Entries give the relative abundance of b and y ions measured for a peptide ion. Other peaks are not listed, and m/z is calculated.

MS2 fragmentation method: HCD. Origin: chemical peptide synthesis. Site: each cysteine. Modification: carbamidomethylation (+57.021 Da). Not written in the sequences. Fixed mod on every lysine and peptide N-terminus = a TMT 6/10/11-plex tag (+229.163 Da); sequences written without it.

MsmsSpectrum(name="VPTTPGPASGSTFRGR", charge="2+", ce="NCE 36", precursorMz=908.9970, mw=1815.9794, data=[
    (175.119, 3, "y1"),
    (232.140, 5, "y2"),
    (329.239, 100, "b1"),
    (388.242, 1, "y3"),
    (426.291, 2, "b2"),
    (518.270, 2, "y10++"),
    (527.339, 6, "b3"),
    (535.310, 1, "y4"),
    (546.781, 1, "y11++"),
    (595.307, 12, "y12++"),
    (628.387, 11, "b4"),
    (645.831, 3, "y13++"),
    (696.355, 2, "y14++"),
    (744.881, 27, "y15++"),
    (780.411, 1, "y7"),
    (782.461, 1, "b6"),
    (793.430, 1, "b14++"),
    (821.941, 3, "b15++"),
    (867.443, 1, "y8"),
    (950.551, 1, "b8"),
    (1035.533, 1, "y10"),
    (1092.554, 1, "y11"),
    (1189.607, 8, "y12"),
    (1429.752, 2, "b13"),
    (1488.755, 6, "y15")
])

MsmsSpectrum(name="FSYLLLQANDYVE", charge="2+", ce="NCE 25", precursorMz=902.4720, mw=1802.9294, data=[
    (148.060, 6, "y1"),
    (247.129, 24, "y2"),
    (410.192, 6, "y3"),
    (525.219, 8, "y4"),
    (627.334, 11, "b3"),
    (710.299, 6, "y6"),
    (740.418, 38, "b4"),
    (838.358, 5, "y7"),
    (853.502, 85, "b5"),
    (966.586, 100, "b6"),
    (1094.645, 47, "b7"),
    (1165.682, 21, "b8"),
    (1279.725, 5, "b9"),
    (1394.752, 14, "b10"),
    (1557.815, 6, "b11")
])

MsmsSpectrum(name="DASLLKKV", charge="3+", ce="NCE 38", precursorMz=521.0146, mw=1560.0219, data=[
    (345.197, 55, "b1"),
    (416.234, 19, "b2"),
    (416.805, 14, "y3++"),
    (473.347, 20, "y4++"),
    (475.344, 34, "y2"),
    (503.266, 24, "b3"),
    (529.889, 13, "y5++"),
    (543.850, 25, "b6++"),
    (573.405, 28, "y6++"),
    (608.923, 100, "y7++"),
    (616.350, 25, "b4"),
    (729.434, 17, "b5"),
    (832.602, 9, "y3"),
    (945.686, 5, "y4")
])

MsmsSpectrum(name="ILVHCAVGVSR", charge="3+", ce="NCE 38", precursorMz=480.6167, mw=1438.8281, data=[
    (175.119, 16, "y1"),
    (262.151, 4, "y2"),
    (343.254, 30, "b1"),
    (346.736, 26, "b4++"),
    (361.219, 3, "y3"),
    (418.241, 37, "y4"),
    (426.752, 19, "b5++"),
    (443.222, 8, "y8++"),
    (456.338, 82, "b2"),
    (462.270, 9, "b6++"),
    (511.805, 2, "b7++"),
    (517.309, 34, "y5"),
    (540.315, 3, "b8++"),
    (555.407, 100, "b3"),
    (588.346, 43, "y6"),
    (692.466, 12, "b4"),
    (748.377, 41, "y7"),
    (885.436, 4, "y8")
])

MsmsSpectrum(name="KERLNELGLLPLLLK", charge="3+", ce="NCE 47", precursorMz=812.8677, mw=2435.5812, data=[
    (358.739, 6, "b2++"),
    (376.276, 100, "y1"),
    (436.790, 9, "b3++"),
    (489.360, 66, "y2"),
    (493.332, 5, "b4++"),
    (550.353, 10, "b5++"),
    (587.428, 19, "b1"),
    (602.444, 34, "y3"),
    (614.874, 44, "b6++"),
    (671.416, 19, "b7++"),
    (699.927, 72, "b8++"),
    (715.528, 13, "y4"),
    (716.471, 10, "b2"),
    (756.469, 25, "b9++"),
    (812.581, 26, "y5"),
    (813.011, 6, "b10++"),
    (1228.741, 6, "b6"),
    (1398.847, 8, "b8")
])

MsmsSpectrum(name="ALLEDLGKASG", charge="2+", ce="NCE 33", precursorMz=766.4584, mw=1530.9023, data=[
    (301.207, 93, "b1"),
    (414.291, 72, "b2"),
    (527.375, 40, "b3"),
    (591.366, 11, "y4"),
    (648.388, 35, "y5"),
    (649.908, 61, "b8++"),
    (656.418, 32, "b4"),
    (685.426, 53, "b9++"),
    (728.942, 38, "b10++"),
    (761.472, 88, "y6"),
    (771.445, 100, "b5"),
    (876.499, 26, "y7"),
    (884.529, 18, "b6"),
    (941.551, 7, "b7"),
    (1005.541, 29, "y8"),
    (1118.625, 28, "y9"),
    (1231.710, 31, "y10")
])

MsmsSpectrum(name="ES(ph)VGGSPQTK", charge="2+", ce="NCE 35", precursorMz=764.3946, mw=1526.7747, data=[
    (359.213, 64, "b1"),
    (376.276, 53, "y1"),
    (477.323, 41, "y2"),
    (526.211, 15, "b2"),
    (682.301, 8, "b4"),
    (702.435, 100, "y4"),
    (739.323, 9, "b5"),
    (789.467, 19, "y5"),
    (846.488, 19, "y6"),
    (903.510, 65, "y7"),
    (1002.578, 41, "y8")
])

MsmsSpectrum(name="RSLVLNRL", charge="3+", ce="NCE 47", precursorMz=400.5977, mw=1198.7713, data=[
    (132.102, 5, "y1"),
    (193.639, 57, "b1++"),
    (237.155, 36, "b2++"),
    (288.203, 9, "y2"),
    (293.697, 28, "b3++"),
    (343.232, 19, "b4++"),
    (386.271, 9, "b1"),
    (399.774, 6, "b5++"),
    (402.246, 100, "y3"),
    (456.795, 6, "b6++"),
    (473.303, 6, "b2"),
    (515.330, 28, "y4"),
    (586.387, 14, "b3"),
    (614.398, 20, "y5"),
    (685.456, 10, "b4"),
    (814.515, 2, "y7")
])